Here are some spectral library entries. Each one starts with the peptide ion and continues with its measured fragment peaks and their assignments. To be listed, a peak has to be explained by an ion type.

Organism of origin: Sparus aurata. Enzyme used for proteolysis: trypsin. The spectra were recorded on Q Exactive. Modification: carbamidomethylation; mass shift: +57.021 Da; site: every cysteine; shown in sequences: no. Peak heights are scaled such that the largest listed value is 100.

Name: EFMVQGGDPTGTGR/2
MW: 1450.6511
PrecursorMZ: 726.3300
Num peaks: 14
104.053 24 imm. M
120.081 9 imm. F
175.119 9 y1
249.123 22 a2
259.108 15 b2-H2O
277.118 49 b2
390.148 29 b3-H2O
408.158 31 b3
588.310 100 y6
760.358 12 y8
817.381 60 y9
928.408 17 y10-NH3
945.434 23 y10
1044.508 16 y11
ID confidence: 99%

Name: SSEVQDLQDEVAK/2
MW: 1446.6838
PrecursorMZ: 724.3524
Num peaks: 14
101.071 85 imm. Q
102.055 87 imm. E
129.102 64 y1-H2O
147.112 28 y1
157.060 29 b2-H2O
175.071 28 b2
201.123 61 y2-NH3
218.149 28 y2
286.103 100 b3-H2O
304.113 94 b3
802.426 32 y7
917.453 77 y8
1028.488 43 y9-NH3
1045.508 80 y9
ID confidence: 99%

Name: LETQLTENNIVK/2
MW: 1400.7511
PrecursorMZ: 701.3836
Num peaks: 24
101.071 37 imm. Q
102.055 31 imm. E
129.102 87 y1-H2O
130.086 47 y1-NH3
147.112 96 y1
215.138 89 a2
243.133 100 b2
246.180 27 y2
326.170 15 b3-H2O
342.176 8 int NNI
343.196 18 int TQL
344.181 16 b3
454.227 16 b4-H2O
459.183 9 int TENN
472.239 9 b4
520.788 8 y9-H2O++
571.306 9 y10-H2O++
587.348 18 y5
716.390 28 y6
817.438 90 y7
930.522 87 y8
1041.553 13 y9-NH3
1058.576 17 y9
1159.631 35 y10
ID confidence: 99%

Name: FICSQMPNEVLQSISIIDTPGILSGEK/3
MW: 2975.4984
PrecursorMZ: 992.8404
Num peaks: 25
212.102 18 int PN
216.098 13 int SQ
233.164 26 a2
242.149 27 int LQ
261.156 22 b2
330.164 14 int IDT
341.145 25 int PNE
358.117 16 int CSQ-H2O
376.127 34 int CSQ
420.208 22 y4
440.212 21 int PNEV
508.221 19 b4
533.291 38 y5
636.278 19 b5
681.355 39 int PNEVLQ
767.317 53 b6
800.449 100 y8
901.494 56 y9
998.510 15 y10-H2O
1016.522 87 y10
1129.606 76 y11
1206.527 27 b10
1242.692 38 y12
1311.704 17 y13-H2O
1329.718 80 y13
ID confidence: 99%